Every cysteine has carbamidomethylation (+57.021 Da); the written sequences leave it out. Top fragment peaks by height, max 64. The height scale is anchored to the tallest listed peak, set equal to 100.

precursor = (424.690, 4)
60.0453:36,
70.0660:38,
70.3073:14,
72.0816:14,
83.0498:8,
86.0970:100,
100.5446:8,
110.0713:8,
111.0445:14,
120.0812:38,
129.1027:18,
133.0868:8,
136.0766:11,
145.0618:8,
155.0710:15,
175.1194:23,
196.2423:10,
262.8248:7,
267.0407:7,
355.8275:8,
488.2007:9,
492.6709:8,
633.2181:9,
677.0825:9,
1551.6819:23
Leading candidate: SGCSPTSASCIPCRR
Confidence in the match: tentative
Measured neutral mass: 1694.731 Da
Marked peaks:
60.0453  a1
70.0660  P immonium
86.0970  L/I immonium
145.0618  b2
175.1194  y1
1551.6819  y13

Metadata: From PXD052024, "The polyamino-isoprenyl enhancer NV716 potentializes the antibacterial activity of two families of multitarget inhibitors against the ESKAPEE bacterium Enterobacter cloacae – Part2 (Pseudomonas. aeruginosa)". Species: Pseudomonas aeruginosa BWHPSA046. Target proteins of the cyclophostin/cyclipostin analog inhibitor probe CyC32yne were captured from a total lysate of Pseudomonas aeruginosa PAO1 by click-chemistry activity-based protein profiling. Probe-treated lysate was compared with a DMSO control lysate by label-free proteomics. Sample details: strain: PAO1; material: total cell lysate; extract: streptavidin enrichment of desthiobiotin-clicked proteins. Enzyme used for proteolysis: trypsin. Recorded on Q Exactive Plus. Fragment peaks have been charge-reduced to 1+ wherever their charge could be determined.